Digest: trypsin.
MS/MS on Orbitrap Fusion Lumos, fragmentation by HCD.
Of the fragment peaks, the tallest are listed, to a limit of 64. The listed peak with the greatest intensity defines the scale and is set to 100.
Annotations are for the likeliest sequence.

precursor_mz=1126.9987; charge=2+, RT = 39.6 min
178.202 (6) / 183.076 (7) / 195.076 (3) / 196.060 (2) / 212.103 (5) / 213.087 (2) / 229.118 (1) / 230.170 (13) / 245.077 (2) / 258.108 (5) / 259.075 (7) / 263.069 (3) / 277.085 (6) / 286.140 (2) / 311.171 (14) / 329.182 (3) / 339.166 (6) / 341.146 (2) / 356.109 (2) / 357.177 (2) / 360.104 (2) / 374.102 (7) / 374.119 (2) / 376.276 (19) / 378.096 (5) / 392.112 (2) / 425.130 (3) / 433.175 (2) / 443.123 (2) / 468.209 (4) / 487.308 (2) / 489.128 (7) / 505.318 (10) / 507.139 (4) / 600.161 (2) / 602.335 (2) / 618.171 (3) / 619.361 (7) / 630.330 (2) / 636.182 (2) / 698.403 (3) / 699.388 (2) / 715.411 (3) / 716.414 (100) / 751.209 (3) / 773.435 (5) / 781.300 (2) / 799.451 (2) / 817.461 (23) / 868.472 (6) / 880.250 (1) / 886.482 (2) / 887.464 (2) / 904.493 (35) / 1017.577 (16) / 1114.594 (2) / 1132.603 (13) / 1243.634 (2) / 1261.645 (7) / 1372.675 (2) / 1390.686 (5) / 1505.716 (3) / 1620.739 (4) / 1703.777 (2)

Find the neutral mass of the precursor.
M = (m/z − 1.00728) × 2 = 2251.983 Da.

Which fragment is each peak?
y1 +K[TMT6plex] (376.276), y2 +E (505.318), y3 +N (619.361), y4 +P (716.414), y5 +T (817.461), y6 +S (904.493), y7 +L (1017.577), y8 +D (1132.603), y9 +E (1261.645), y10 +E (1390.686), y11 +D (1505.716), y12 +D (1620.739), b3 +EAG (258.108), b4 +V (357.177), y2-H2O (487.308), y3-NH3 (602.335), y4-H2O (698.403), y4-NH3 (699.388), y5-H2O (799.451), y6-H2O (886.482), y6-NH3 (887.464), y8-H2O (1114.594), y9-H2O (1243.634), y10-H2O (1372.675), y13-CH4SO (1703.777), b2-H2O (183.076), b4-H2O (339.166), b5-H2O (468.209), a4 (329.182), internal PN (212.103), internal VE (229.118), internal DE (245.077), internal EM[Oxidation]-H2O (259.075), internal M[Oxidation]D (263.069), internal EM[Oxidation] (277.085), internal GVE (286.140), internal PNE (341.146), internal DEE-H2O (356.109), internal DDE (360.104), internal EM[Oxidation]D-H2O (374.102), internal DEE (374.119), internal M[Oxidation]DD (378.096), internal EM[Oxidation]D (392.112), internal GVEM[Oxidation] (433.175), internal EM[Oxidation]DD (507.139), whole tag (230.170)

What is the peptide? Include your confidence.
EAGVEM[Oxidation]DDEEDLSTPNEK[TMT6plex]
Estimated confidence: 99%

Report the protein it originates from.
Aspartate--tRNA ligase, cytoplasmic (Dars1, Q922B2), residues 357 to 374.

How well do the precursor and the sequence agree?
By calculation the m/z is 1126.9993, which means an error of -0.6 ppm.

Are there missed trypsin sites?
Zero missed sites.